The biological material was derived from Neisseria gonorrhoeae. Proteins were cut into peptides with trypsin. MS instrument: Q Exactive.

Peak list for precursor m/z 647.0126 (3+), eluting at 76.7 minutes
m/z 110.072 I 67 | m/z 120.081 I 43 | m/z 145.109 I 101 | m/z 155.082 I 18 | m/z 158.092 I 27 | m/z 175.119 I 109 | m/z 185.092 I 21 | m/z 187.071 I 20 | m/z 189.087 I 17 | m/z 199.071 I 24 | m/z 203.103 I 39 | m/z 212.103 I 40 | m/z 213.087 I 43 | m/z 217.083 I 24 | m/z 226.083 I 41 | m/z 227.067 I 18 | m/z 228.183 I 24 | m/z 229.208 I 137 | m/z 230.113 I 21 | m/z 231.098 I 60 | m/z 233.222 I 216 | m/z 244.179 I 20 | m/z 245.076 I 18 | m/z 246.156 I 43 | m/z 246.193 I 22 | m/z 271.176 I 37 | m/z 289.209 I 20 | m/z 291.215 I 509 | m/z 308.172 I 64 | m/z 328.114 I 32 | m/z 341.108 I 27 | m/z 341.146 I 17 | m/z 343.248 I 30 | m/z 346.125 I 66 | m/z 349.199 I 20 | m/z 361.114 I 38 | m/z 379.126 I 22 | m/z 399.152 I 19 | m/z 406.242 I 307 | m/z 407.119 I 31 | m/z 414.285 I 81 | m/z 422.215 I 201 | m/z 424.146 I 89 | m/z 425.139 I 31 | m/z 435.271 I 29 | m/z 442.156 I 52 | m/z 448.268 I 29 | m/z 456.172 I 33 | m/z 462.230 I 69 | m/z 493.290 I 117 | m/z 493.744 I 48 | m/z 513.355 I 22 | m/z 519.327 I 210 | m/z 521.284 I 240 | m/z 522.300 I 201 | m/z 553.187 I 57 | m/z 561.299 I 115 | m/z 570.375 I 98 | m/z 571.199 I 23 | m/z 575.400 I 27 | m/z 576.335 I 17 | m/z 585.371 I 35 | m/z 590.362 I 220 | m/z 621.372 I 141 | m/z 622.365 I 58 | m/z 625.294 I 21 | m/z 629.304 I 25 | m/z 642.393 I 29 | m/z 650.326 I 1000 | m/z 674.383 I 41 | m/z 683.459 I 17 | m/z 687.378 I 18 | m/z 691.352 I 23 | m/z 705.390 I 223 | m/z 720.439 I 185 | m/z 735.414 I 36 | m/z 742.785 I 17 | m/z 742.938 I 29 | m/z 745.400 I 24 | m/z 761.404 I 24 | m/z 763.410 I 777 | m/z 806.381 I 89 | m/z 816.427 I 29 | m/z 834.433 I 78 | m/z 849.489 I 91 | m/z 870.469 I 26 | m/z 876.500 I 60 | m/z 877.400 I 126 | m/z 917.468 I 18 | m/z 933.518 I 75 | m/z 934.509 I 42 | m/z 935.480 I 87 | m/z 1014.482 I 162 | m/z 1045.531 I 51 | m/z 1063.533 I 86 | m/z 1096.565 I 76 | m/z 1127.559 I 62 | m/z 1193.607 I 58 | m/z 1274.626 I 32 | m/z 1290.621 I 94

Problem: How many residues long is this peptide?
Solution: Residues: 15.

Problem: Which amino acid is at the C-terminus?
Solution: Lysine, written K.

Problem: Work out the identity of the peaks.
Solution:
291.215 → y1 +K[iTRAQ4plex]
406.242 → y2 +D
519.327 → y3 +I
590.362 → y4 +A
705.390 → y5 +D
834.433 → y6 +E
935.480 → y7 +T
1063.533 → y9 +GA
816.427 → y14(2+)
308.172 → b1 +[iTRAQ4plex]-Y
422.215 → b2 +N
521.284 → b3 +V
650.326 → b4 +E
763.410 → b5 +L
876.500 → b6 +I
933.518 → b7 +G
687.378 → y5-H2O
917.468 → y7-H2O
1045.531 → y9-H2O
745.400 → b5-H2O
493.290 → a3
735.414 → a5
187.071 → int. DA
203.103 → int. TE-CO
212.103 → int. GAT-H2O
213.087 → int. TE-H2O
217.083 → int. ED-CO
227.067 → int. ED-H2O
230.113 → int. GAT
231.098 → int. TE
245.076 → int. ED
328.114 → int. TED-H2O
346.125 → int. TED
145.109 → whole tag

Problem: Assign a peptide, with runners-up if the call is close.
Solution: [iTRAQ4plex]-YNVELIGATEDAIDK[iTRAQ4plex] (99%)

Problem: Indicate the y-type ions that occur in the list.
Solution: y1, y2, y3, y4, y5, y6, y7, y9 and y14.

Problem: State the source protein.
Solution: Carbamoyl phosphate synthase large subunit (carB_1, A0A378W256), residues 111 to 125 (other genes whose proteins hold it: 1).

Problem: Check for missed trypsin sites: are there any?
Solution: No missed sites.

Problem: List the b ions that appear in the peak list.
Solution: b1, b2, b3, b4, b5, b6 and b7.